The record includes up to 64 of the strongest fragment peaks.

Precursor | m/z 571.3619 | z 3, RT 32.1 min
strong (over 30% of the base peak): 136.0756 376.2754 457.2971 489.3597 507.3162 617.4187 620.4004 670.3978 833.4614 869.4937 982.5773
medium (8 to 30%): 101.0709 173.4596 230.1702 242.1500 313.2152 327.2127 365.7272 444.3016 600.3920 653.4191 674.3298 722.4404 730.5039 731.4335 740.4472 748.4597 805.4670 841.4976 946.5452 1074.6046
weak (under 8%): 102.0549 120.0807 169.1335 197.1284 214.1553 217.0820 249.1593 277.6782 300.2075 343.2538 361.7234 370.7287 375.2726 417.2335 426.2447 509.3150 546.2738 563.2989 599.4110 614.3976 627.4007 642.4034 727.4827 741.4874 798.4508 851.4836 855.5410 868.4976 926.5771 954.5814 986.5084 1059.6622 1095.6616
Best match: (tmt)-VQPVSEILQLK(tmt)
Match probability: 99%
Modifications: a TMT 6/10/11-plex tag on the N-terminus and a TMT 6/10/11-plex tag on K11 | Calculated mass: 1711.0650 Da | Bond coverage: 8 of 10 | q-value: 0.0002 | Protein: Ectonucleotide pyrophosphatase/phosphodiesterase family member 3 (ENPP3, O14638) | Location: 855-865 | Organism: Homo sapiens | Measured neutral mass: 1711.064 Da
Peaks accounted for:
- y1, 376.2754
- y2, 489.3597
- y3, 617.4187
- y4, 730.5039
- y7, 1059.6622
- b2, 457.2971
- b4, 653.4191
- b5, 740.4472
- b6, 869.4937
- b7, 982.5773
- b8, 1095.6616
- y3-H2O, 599.4110
- y3-NH3, 600.3920
- b5-H2O, 722.4404
- b6-H2O, 851.4836
- a6, 841.4976
- a7, 954.5814
- internal PV-CO, 169.1335
- internal PV, 197.1284
- internal LQ-CO, 214.1553
- internal SE, 217.0820
- internal LQ, 242.1500
- immonium Q, 101.0709
- immonium E, 102.0549
- cleaved tag, 230.1702

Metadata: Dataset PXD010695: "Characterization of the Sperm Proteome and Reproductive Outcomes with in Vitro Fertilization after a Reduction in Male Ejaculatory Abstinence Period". Sample species: Homo sapiens. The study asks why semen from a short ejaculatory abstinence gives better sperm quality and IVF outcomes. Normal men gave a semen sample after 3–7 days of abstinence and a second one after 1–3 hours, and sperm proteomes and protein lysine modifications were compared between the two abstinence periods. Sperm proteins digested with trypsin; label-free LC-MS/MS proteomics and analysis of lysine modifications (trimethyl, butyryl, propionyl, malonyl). Protease: trypsin. MS2 spectra: HCD, acquired on Orbitrap Fusion.